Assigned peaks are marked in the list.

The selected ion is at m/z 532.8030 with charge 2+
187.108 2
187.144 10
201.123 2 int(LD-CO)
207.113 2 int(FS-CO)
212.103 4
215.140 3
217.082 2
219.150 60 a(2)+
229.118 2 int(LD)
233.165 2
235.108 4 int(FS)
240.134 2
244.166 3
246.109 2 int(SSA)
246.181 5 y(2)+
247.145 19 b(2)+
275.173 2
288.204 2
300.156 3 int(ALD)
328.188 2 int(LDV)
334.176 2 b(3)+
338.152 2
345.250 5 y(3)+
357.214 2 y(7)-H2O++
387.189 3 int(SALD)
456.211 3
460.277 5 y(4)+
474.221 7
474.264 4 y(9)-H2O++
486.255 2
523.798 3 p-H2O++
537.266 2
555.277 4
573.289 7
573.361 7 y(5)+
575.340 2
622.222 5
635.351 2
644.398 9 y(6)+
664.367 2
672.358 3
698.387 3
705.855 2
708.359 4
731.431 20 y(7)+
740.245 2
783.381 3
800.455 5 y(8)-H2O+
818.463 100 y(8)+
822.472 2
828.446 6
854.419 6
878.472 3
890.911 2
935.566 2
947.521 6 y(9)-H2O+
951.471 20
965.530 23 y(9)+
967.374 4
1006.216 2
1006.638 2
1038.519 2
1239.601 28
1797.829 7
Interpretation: VFSSALDVVK (high)
Modified residues: none
Elemental formula: C49H81N11O15
Precursor mass error: +0.1 ppm
Explained intensity: 63%
Bond coverage: 8 of 9
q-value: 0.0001
From protein: Homocysteine/cysteine synthase (HSU1, Q12198)
Species: Saccharomyces cerevisiae
Measured neutral mass: 1063.591 Da
Order not fixed by the main ion series: V9-K10

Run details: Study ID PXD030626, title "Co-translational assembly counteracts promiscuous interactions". The sample originates from Saccharomyces cerevisiae. Recorded for this sample: material: affinity pull-down eluate. The enzyme used for digestion was trypsin. MS/MS acquired on Orbitrap Fusion Lumos. The software merged each recognised isotope cluster into one peak at charge 1.